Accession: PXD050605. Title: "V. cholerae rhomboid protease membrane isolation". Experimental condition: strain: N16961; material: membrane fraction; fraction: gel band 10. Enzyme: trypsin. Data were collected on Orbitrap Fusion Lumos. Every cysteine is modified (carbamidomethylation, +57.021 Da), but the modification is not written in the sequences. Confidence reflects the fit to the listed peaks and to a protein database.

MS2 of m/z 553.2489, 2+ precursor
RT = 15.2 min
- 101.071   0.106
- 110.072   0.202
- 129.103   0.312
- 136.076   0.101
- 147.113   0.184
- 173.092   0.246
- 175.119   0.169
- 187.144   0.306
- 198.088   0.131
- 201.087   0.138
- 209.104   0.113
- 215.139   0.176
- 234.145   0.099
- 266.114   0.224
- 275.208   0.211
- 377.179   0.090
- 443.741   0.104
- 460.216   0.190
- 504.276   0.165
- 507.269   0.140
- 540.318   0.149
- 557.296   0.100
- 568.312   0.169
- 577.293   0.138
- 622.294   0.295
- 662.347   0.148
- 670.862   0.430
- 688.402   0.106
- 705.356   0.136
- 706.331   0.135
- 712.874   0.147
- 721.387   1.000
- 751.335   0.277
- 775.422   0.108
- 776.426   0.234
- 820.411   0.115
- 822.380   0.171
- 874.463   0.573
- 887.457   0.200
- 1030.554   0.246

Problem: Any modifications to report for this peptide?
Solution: No, none.

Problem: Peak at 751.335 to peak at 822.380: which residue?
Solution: It works out to 71.045, which fits alanine (A) (residue mass 71.037).

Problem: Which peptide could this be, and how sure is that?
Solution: EGPAEDFANR
Confidence: near certain
Lower-ranked matches: none found

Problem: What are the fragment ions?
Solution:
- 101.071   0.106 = n/a
- 110.072   0.202 = n/a
- 129.103   0.312 = n/a
- 136.076   0.101 = n/a
- 147.113   0.184 = n/a
- 173.092   0.246 = n/a
- 175.119   0.169 = y1
- 187.144   0.306 = n/a
- 198.088   0.131 = n/a
- 201.087   0.138 = n/a
- 209.104   0.113 = n/a
- 215.139   0.176 = n/a
- 234.145   0.099 = n/a
- 266.114   0.224 = b3-18
- 275.208   0.211 = n/a
- 377.179   0.090 = n/a
- 443.741   0.104 = n/a
- 460.216   0.190 = y8^2+
- 504.276   0.165 = n/a
- 507.269   0.140 = y4
- 540.318   0.149 = n/a
- 557.296   0.100 = n/a
- 568.312   0.169 = n/a
- 577.293   0.138 = n/a
- 622.294   0.295 = y5
- 662.347   0.148 = n/a
- 670.862   0.430 = n/a
- 688.402   0.106 = n/a
- 705.356   0.136 = n/a
- 706.331   0.135 = n/a
- 712.874   0.147 = n/a
- 721.387   1.000 = n/a
- 751.335   0.277 = y6
- 775.422   0.108 = n/a
- 776.426   0.234 = n/a
- 820.411   0.115 = n/a
- 822.380   0.171 = y7
- 874.463   0.573 = n/a
- 887.457   0.200 = n/a
- 1030.554   0.246 = n/a

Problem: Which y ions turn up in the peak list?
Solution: y1, y4, y5, y6, y7 and y8.

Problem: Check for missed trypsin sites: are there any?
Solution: There are none.

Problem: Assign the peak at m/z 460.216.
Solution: The ion at m/z 460.216 is y8^2+, corresponding to the last 8 residues (PAEDFANR), charge 2+.

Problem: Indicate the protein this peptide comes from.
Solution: Chaperone protein HtpG (htpG, P22359), residues 392 to 401.